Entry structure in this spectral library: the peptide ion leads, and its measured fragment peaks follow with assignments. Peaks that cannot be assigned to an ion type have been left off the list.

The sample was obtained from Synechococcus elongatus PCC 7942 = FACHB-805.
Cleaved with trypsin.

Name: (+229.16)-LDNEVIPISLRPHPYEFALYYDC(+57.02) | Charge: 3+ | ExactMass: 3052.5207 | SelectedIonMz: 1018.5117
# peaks
136.0760:100 "imm. Y"
800.4356:94 "b5"
701.3671:78 "b4"
179.0488:73 "y1"
294.0757:71 "y2"
913.5198:67 "b6"
857.4965:58 "b13++"
1161.1296:36 "b18++"
230.1706:35 "intact tag"
458.2816:32 "b2"
1052.0764:24 "b16++"
1125.6110:23 "b17++"
390.1664:17 "internal PYE"
133.0434:16 "imm. C(cam)"
1217.6722:16 "b19++"
457.1391:16 "y3"
120.0813:15 "imm. F"
740.4407:14 "b11++"
572.3248:14 "b3"
343.2547:13 "b1"
772.4406:13 "a5"
1380.7448:11 "b21++"
233.1288:11 "internal PY-CO"
673.3721:11 "a4"
276.0653:11 "y2-H2O"
261.1237:10 "internal PY"
249.1601:9 "internal LY-CO"
442.1614:8 "internal YYD"
315.2598:7 "a1"
277.1550:7 "internal LY"
110.0719:7 "imm. H"
279.0980:7 "internal YD"
537.2346:7 "internal PYEF"
608.2720:6 "internal PYEFA"
885.5248:6 "a6"
Conf.: 99%

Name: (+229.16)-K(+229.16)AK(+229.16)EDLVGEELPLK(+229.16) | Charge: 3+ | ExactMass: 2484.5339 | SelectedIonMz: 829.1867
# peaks
230.1703:100 "intact tag"
630.3999:86 "b5++"
586.4128:65 "y3"
376.2758:34 "y1"
894.0302:29 "b10++"
736.4752:22 "b7++"
950.5715:19 "b11++"
1014.6036:19 "y7"
1226.7550:12 "y9"
687.4428:11 "b6++ iso1"
764.9870:10 "b8++"
686.9404:9 "b6++"
699.4946:9 "y4"
572.8876:8 "b4++"
823.1790:7 "precursor-H2O+++"
Conf.: 99%

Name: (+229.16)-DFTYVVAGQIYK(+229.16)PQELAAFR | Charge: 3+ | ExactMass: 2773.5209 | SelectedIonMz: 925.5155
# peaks
230.1705:100 "intact tag"
120.0812:74 "imm. F"
931.5003:51 "y8"
855.4454:45 "b5"
756.3746:40 "b4"
175.1192:36 "y1"
345.1975:32 "b1"
593.3146:23 "b3"
954.5135:23 "b6"
136.0759:22 "imm. Y"
577.3474:17 "y5"
827.4501:16 "a5"
1452.8270:15 "y10 iso1"
226.1190:15 "internal PQ"
923.0228:14 "b12++ iso1"
492.2657:14 "b2"
1025.5510:12 "b7"
1822.0297:11 "y14 iso1"
1451.8228:10 "y10"
1750.9897:10 "y13 iso1"
922.5211:9 "b12++"
1211.6333:9 "b9 iso1"
1210.6331:8 "b9"
355.1617:8 "internal PQE"
1289.7593:8 "y9 iso1"
1288.7642:7 "y9"
158.0927:7 "y1-NH3"
728.3801:6 "a4"
1749.9824:6 "y13"
1082.5732:6 "b8"
1821.0282:6 "y14"
305.1613:6 "y2-NH3"
521.3287:6 "internal YK(+229.16)"
Conf.: 99%

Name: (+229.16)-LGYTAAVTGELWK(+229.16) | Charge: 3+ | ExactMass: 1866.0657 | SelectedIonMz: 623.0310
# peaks
806.4613:100 "b6"
562.3555:98 "y2"
376.2760:88 "y1"
735.4240:74 "b5"
230.1704:57 "intact tag"
664.3869:36 "b4"
159.0918:23 "imm. W"
675.4393:23 "y3"
905.5300:22 "b7"
159.0766:20 "internal TG"
646.3763:18 "b4-H2O"
861.5020:18 "y5"
288.1191:15 "internal TGE"
962.5508:14 "y6"
778.4659:12 "a6"
187.0716:10 "internal GE"
400.2761:10 "b2"
707.4288:10 "a5"
343.2543:9 "b1"
136.0759:9 "imm. Y"
201.1235:9 "internal VT"
1192.6432:8 "b10"
563.3359:8 "b3"
717.4124:7 "b5-H2O"
273.1681:7 "y2-NH3++"
535.3450:6 "a3"
183.1129:6 "internal VT-H2O"
636.3920:6 "a4"
804.4828:5 "y4"
1063.5983:5 "b9"
315.2598:5 "a1"
1006.5754:4 "b8"
215.1392:4 "internal EL-CO"
243.1340:4 "internal EL"
877.5345:4 "a7"
1164.6476:4 "a10"
Conf.: 99%

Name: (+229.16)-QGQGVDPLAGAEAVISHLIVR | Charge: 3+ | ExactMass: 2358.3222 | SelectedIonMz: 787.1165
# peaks
814.4260:100 "b6"
230.1705:42 "intact tag"
175.1192:28 "y1"
837.5309:27 "y7"
600.3306:25 "b4"
1264.7384:25 "y12"
724.4467:21 "y6"
110.0718:21 "imm. H"
183.1494:19 "internal PL-CO"
699.3989:19 "b5"
1007.6369:17 "y9"
936.5997:16 "y8"
1335.7766:16 "y13"
543.3095:15 "b3"
1136.6808:13 "y10"
211.1443:12 "internal PL"
338.1825:10 "internal ISH"
358.2288:9 "b1"
272.1245:9 "internal GVD"
1024.5637:9 "b8"
201.0872:9 "internal AE"
671.4031:7 "a5"
282.1814:7 "internal PLA"
637.4144:7 "y5"
500.3559:7 "y4"
258.1086:6 "internal GAE"
213.0872:6 "internal DP"
451.2666:6 "internal ISHL"
185.0924:6 "internal DP-CO"
1095.6011:6 "b9"
329.1457:5 "internal AGAE"
1207.7192:5 "y11"
225.0986:5 "internal SH"
415.2508:5 "b2"
387.2718:5 "y3"
996.5701:4 "a8"
339.2025:4 "internal PLAG"
200.1033:4 "internal AGA"
274.1878:4 "y2"
251.1503:4 "internal HL"
158.0927:4 "y1-NH3"
201.1236:3 "internal IS"
Conf.: 99%